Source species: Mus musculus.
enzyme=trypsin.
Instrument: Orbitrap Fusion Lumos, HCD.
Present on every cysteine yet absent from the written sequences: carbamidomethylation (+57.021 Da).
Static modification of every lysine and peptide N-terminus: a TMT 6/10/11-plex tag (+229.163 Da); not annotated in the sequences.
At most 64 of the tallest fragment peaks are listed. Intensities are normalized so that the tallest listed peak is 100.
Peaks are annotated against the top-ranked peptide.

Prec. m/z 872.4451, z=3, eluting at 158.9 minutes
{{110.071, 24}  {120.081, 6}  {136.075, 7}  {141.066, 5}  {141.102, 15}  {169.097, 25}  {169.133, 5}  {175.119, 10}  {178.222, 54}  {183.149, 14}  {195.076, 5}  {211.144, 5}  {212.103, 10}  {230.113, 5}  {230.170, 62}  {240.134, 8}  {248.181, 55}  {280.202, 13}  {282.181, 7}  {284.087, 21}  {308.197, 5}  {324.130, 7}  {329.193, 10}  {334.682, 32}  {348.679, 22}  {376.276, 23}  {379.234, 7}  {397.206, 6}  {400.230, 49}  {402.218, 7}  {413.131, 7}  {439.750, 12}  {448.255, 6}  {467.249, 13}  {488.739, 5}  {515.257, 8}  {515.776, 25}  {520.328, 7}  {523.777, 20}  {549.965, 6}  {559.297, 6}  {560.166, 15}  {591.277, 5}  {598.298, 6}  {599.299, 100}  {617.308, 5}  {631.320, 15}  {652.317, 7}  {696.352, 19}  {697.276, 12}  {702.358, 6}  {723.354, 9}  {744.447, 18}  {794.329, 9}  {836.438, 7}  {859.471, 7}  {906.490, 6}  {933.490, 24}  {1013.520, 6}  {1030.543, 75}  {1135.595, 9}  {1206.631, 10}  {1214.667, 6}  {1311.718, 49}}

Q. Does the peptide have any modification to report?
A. Yes. What should be reported: phosphorylation on T5.

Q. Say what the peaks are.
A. 175.119 is y1, 329.193 is y3, 400.230 is y4, 515.257 is y5, 652.317 is y6, 723.354 is y7, 836.438 is y8, 933.490 is y9, 467.249 is y9++, 1030.543 is y10, 515.776 is y10++, 1214.667 is y12, 1311.718 is y13, 402.218 is b2, 697.276 is b5, 794.329 is b6, 1013.520 is y10-NH3, 599.299 is b5-H3PO4, 696.352 is b6-H3PO4, 906.490 is b8-H3PO4, 1135.595 is b11-H3PO4, 1206.631 is b12-H3PO4, 141.102 is int AP-CO, 169.097 is int AP, 183.149 is int PI-CO, 211.144 is int PI, 212.103 is int GTA-H2O, 230.113 is int GTA, 240.134 is int AAP, 282.181 is int PAL, 308.197 is int PPI, 324.130 is int AHD, 379.234 is int PALP, 631.320 is int PPLAHD, 110.071 is immonium H, 230.170 is cleaved tag

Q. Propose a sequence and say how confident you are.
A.
1) GDGGT(+79.97)PPIGTAAPALPPLAHDAPGR, 99%

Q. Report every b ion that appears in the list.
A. b2, b5 and b6.

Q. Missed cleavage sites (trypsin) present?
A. No missed sites.

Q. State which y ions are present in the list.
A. y1, y3, y4, y5, y6, y7, y8, y9, y10, y12 and y13.

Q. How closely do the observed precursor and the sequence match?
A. Error in ppm: +1.0 (calculated m/z 872.4442).